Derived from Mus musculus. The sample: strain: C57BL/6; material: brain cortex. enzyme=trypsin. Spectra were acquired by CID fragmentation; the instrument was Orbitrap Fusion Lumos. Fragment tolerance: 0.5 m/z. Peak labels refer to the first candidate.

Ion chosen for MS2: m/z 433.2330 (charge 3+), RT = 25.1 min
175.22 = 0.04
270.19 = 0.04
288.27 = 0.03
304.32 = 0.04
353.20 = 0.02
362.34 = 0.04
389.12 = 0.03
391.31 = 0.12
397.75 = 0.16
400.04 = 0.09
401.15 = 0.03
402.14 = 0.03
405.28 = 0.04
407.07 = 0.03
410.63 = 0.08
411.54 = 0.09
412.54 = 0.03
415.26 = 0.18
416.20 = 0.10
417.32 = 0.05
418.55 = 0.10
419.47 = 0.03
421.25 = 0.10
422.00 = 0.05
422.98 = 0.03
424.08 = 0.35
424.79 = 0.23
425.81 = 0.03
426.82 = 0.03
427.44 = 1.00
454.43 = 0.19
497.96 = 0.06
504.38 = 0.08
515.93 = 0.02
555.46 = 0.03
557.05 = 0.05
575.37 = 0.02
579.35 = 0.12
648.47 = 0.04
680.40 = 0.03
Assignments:
y1 175.22
y5²⁺ 288.27
y2 304.32
b7²⁺ 362.34
y3 391.31
b8²⁺ 397.75
precursor-H2O³⁺ 427.44
b4 or b9²⁺ 454.43
b10²⁺ 497.96
y4 504.38
y5 575.37
Assignment: RPEAPTAALSER (very high, 99%)
Mods: none
Molecular formula: C54H92N18O19
Calculated monoisotopic mass: 1296.6786 Da
Precursor mass error: -1.1 ppm
Explained intensity: 46%
Species: Mus musculus
Order taken from the database: R1-A7